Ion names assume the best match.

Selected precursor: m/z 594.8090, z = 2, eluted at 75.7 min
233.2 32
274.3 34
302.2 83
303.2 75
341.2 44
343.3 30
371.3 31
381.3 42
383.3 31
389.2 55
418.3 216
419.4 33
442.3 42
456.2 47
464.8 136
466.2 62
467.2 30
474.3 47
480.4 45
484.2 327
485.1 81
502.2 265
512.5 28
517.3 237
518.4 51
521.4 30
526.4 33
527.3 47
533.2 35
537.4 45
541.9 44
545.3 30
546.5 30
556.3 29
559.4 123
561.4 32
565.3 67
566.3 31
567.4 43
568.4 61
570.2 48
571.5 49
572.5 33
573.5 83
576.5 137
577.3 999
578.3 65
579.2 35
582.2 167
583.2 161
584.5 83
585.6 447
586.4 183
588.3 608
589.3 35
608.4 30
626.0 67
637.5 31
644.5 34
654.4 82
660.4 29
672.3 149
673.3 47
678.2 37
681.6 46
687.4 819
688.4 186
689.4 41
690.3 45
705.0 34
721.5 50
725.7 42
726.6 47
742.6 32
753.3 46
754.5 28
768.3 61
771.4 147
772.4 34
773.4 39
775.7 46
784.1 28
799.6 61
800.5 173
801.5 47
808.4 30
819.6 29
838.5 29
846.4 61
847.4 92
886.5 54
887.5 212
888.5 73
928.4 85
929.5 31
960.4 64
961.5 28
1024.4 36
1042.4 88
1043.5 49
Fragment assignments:
303.2 y3
418.3 y4
517.3 y5
588.3 y6
687.4 y7
800.5 y8
887.5 y9
302.2 b3
389.2 b4
502.2 b5
672.3 b7
771.4 b8
886.5 b9
1042.4 b11
484.2 b5-18
654.4 b7-18
753.3 b8-18
474.3 a5
585.6 prec-18^2
419.4 y4 M+1
485.1 b5-18 M+1
518.4 y5 M+1
589.3 y6 M+1
673.3 b7 M+1
688.4 y7 M+1
754.5 b8-18 M+1
772.4 b8 M+1
801.5 y8 M+1
888.5 y9 M+1
1043.5 b11 M+1
Suggested sequence: N(deam)GESLVAVDGVK
How sure: almost certain
PTMs: deamidation on N1
Error: +0.1 ppm
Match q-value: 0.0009
Order taken from the database: N1-E3, G10-V11

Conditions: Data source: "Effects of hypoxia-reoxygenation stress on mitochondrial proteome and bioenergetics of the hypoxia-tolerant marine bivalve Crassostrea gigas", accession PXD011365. The material is from Magallana gigas. Conditions of this sample: material: gill mitochondria; extract: phosphoprotein-enriched mitochondrial proteins. The proteins had been digested by trypsin. The technique used to fragment the peptides was CID. Low-resolution MS/MS; allow 0.5 m/z on fragment masses.